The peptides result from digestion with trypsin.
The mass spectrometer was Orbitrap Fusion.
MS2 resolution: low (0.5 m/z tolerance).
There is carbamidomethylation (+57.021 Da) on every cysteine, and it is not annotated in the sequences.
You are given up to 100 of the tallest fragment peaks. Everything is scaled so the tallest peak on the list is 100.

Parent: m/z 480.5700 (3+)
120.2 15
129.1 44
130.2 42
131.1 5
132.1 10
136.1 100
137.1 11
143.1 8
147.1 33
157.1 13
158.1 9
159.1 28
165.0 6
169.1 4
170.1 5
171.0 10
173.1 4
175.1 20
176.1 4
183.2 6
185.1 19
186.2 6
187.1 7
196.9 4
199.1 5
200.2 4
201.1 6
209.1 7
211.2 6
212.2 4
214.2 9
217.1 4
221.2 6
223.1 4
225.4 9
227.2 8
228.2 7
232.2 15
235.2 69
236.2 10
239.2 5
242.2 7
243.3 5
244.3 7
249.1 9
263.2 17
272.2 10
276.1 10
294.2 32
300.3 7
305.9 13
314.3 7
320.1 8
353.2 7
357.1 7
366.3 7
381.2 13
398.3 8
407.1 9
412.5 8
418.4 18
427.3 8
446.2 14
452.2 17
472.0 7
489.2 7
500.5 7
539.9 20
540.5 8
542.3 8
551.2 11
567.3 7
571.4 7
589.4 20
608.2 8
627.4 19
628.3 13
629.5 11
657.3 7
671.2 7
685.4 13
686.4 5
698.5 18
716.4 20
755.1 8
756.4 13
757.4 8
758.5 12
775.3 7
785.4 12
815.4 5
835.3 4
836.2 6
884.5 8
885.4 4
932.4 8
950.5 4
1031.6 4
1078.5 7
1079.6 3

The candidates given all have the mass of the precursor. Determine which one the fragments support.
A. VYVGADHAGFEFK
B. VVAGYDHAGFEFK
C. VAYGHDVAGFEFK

A - VYVGADHAGFEFK.

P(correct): 0.99
Fragment assignments:
147.1	y1
294.2	y2
627.4	y5
698.5	y6
835.3	y7
418.4	y7++
950.5	y8
1078.5	y10
539.9	y10++
589.4	y11++
263.2	b2
407.1	b8++
129.1	y1-H2O
276.1	y2-H2O
235.2	a2
120.2	F immonium
136.1	Y immonium
1079.6	y10 iso1